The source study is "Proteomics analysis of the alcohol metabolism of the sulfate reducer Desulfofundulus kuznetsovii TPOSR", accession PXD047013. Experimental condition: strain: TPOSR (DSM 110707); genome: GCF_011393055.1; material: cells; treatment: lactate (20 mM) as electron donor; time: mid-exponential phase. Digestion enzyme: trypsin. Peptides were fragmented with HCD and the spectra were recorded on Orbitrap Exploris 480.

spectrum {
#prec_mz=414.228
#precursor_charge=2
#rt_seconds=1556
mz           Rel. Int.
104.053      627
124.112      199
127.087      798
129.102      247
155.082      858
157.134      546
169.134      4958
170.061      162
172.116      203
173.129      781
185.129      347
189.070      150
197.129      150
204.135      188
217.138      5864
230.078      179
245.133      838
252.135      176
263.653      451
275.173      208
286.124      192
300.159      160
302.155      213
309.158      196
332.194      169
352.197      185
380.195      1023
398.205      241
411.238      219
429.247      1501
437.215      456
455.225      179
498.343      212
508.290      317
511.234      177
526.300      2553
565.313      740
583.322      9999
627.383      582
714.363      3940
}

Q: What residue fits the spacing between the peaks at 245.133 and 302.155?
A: Between the peaks lies a gap of 57.022, matching glycine (G), for which the residue mass is 57.021.

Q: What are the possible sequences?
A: IMGPPGAGK [99%]

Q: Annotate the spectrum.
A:
* 583.322 = y7
* 217.138 = a2
* 714.363 = y8
* 526.300 = y6
* 429.247 = y5
* 380.195 = PPGAG internal
* 155.082 = GP internal
* 245.133 = b2
* 127.087 = GP-CO internal
* 104.053 = imm(M)
* 263.653 = y6²⁺
* 129.102 = y1-H2O
* 302.155 = b3
* 275.173 = y3
* 309.158 = GPPG internal
* 286.124 = MGP internal
* 204.135 = y2
* 252.135 = GPP internal
* 332.194 = y4
* 189.070 = MG internal